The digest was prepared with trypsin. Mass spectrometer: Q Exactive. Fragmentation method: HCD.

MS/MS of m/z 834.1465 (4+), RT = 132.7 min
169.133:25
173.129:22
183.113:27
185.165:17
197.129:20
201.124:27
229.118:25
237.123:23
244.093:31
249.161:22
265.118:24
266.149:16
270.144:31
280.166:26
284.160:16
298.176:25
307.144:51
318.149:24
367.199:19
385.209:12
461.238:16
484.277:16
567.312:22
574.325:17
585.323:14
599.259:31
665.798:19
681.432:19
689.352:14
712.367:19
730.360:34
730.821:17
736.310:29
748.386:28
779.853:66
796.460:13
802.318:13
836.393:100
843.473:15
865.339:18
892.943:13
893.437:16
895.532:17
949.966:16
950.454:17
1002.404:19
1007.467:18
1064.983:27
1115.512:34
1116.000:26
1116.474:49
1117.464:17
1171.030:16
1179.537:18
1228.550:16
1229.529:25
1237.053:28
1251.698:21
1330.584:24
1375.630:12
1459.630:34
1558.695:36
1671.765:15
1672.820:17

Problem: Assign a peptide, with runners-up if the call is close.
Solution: LSSPVTYIDQTDDNIIVETLNHEHYEC[+57.0215]K
P(correct): 99%

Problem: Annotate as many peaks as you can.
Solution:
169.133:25 internal-PV-CO
173.129:22 a2
183.113:27 b2-H2O
185.165:17 n/a
197.129:20 internal-PV
201.124:27 b2
229.118:25 internal-ID
237.123:23 internal-TY-CO
244.093:31 internal-DQ
249.161:22 n/a
265.118:24 internal-TY
266.149:16 internal-SPV-H2O
270.144:31 b3-H2O
280.166:26 internal-PVT-H2O
284.160:16 internal-SPV
298.176:25 internal-PVT
307.144:51 y2
318.149:24 n/a
367.199:19 b4-H2O
385.209:12 b4
461.238:16 internal-PVTY
484.277:16 b5
567.312:22 b6-H2O
574.325:17 internal-PVTYI
585.323:14 b6
599.259:31 y4
665.798:19 y10++
681.432:19 n/a
689.352:14 internal-PVTYID
712.367:19 n/a
730.360:34 n/a
730.821:17 n/a
736.310:29 y5
748.386:28 b7
779.853:66 y12++
796.460:13 n/a
802.318:13 n/a
836.393:100 y13++
843.473:15 b8-H2O
865.339:18 y6
892.943:13 y14++
893.437:16 n/a
895.532:17 n/a
949.966:16 y15++
950.454:17 n/a
1002.404:19 y7
1007.467:18 y16++
1064.983:27 y17++
1115.512:34 y18++
1116.000:26 n/a
1116.474:49 n/a
1117.464:17 n/a
1171.030:16 y19-NH3++
1179.537:18 y19++
1228.550:16 y20-NH3++
1229.529:25 y9
1237.053:28 y20++
1251.698:21 n/a
1330.584:24 y10
1375.630:12 n/a
1459.630:34 y11
1558.695:36 y12
1671.765:15 y13
1672.820:17 n/a
Probably mixed in: M[+15.9949]GLVDQLVDPLGPGIK [z=2] - 318.149 b3, 681.432 y7, 796.460 y8, 1251.698 y12